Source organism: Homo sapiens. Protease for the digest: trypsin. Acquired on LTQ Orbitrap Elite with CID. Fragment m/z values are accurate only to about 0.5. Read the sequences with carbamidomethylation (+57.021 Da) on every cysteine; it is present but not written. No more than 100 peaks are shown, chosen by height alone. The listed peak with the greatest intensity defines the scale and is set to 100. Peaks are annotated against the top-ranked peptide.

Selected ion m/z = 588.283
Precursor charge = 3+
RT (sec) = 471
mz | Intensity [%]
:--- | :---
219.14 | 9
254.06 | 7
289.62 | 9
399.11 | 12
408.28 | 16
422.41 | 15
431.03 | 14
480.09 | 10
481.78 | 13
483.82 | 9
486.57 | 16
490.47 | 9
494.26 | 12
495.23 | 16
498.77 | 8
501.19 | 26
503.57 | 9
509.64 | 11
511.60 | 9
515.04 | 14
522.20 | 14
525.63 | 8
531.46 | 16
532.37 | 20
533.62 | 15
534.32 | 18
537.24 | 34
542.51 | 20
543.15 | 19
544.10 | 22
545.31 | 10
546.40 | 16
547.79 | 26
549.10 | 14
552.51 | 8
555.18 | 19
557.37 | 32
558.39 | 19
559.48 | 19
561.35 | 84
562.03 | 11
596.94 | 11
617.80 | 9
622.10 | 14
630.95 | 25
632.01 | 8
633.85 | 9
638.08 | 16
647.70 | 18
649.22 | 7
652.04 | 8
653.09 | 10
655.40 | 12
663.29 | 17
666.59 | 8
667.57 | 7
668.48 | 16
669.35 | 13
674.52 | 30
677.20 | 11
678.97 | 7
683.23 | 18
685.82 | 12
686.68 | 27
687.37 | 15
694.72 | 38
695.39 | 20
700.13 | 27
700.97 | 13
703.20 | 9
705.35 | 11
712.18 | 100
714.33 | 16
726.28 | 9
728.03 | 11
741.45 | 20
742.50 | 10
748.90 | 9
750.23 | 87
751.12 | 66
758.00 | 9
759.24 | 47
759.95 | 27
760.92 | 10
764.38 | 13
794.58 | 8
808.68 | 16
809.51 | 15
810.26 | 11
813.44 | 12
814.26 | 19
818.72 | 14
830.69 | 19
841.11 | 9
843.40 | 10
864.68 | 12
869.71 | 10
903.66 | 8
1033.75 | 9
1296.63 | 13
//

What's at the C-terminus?
K (lysine).

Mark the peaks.
- y5, 559.48
- y7, 843.40
- y7++, 422.41
- y8++, 486.57
- y10++, 630.95
- y11++, 694.72
- y12++, 759.24
- b10++, 666.59
- a2, 219.14
- y13++ or b13++, 808.68

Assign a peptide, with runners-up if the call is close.
M[Oxidation]VQQECKHFQNLGK
Chance of being right: 95%

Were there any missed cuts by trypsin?
Number missed: 1, directly after K7.

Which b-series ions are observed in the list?
b10.